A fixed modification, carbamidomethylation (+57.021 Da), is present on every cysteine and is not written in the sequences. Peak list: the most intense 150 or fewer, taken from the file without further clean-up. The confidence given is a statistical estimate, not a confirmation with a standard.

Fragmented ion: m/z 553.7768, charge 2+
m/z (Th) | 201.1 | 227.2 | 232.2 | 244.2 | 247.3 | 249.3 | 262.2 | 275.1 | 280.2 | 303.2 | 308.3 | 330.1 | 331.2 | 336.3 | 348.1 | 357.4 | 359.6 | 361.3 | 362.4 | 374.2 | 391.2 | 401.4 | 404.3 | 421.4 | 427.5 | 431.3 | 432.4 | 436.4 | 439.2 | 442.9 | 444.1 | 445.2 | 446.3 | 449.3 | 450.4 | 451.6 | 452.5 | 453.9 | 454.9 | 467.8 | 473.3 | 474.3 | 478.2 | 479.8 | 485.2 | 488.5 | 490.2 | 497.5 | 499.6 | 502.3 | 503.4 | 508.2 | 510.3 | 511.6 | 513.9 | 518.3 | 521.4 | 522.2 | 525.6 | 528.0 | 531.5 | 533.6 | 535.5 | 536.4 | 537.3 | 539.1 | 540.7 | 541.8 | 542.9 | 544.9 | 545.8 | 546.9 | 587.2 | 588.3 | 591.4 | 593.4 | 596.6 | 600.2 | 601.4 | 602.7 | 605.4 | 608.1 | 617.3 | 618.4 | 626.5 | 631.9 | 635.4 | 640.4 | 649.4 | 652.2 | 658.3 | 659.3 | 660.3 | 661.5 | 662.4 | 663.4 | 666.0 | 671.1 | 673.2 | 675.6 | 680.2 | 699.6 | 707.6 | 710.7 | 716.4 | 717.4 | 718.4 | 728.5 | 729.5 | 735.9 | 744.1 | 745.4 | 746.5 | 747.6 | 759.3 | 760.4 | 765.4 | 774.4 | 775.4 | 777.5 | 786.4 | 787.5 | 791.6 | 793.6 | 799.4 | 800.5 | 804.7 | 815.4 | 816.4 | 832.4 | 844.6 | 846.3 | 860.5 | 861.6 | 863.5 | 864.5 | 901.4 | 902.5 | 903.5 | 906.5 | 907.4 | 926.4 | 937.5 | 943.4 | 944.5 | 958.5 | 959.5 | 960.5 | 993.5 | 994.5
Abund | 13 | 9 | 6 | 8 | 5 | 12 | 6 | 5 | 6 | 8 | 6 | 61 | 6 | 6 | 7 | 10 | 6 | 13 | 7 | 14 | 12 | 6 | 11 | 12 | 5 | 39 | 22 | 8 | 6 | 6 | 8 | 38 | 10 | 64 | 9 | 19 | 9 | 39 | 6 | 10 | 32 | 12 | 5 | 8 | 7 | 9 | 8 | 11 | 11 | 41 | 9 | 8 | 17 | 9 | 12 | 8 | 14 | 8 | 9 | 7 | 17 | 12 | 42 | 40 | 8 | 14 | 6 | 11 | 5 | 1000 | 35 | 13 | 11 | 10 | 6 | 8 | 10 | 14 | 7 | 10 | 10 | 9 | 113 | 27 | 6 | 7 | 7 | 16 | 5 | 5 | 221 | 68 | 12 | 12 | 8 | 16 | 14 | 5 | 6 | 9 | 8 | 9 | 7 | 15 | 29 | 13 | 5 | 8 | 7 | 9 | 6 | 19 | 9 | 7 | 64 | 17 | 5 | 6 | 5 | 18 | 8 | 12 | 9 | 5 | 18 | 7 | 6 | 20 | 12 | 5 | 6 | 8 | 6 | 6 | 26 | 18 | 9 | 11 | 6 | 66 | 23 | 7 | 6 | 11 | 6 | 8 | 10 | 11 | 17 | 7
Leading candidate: ISFTPEEAGR, confident, 99%
Modified residues: none
Monoisotopic mass: 1105.5404 Da
Error: -1.2 ppm
Matched intensity: 49%
Observed mass: 1105.539 Da
Order not shown by the fragments: I1-S2, P5-R10
Fragment annotation: parent-H2O++ at 544.9; y6 at 658.3; y6 isotope at 659.3; y8 at 906.5; b4 at 449.3; y7 at 759.3; b4-H2O at 431.3; y8++ at 453.9; y8 isotope at 907.4; y7 isotope at 760.4; b4 isotope at 450.4

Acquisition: Sample origin: Magallana gigas. Experimental condition: material: gill mitochondria; extract: phosphoprotein-enriched mitochondrial proteins. Digestion: trypsin. Fragment m/z values are accurate only to about 0.5.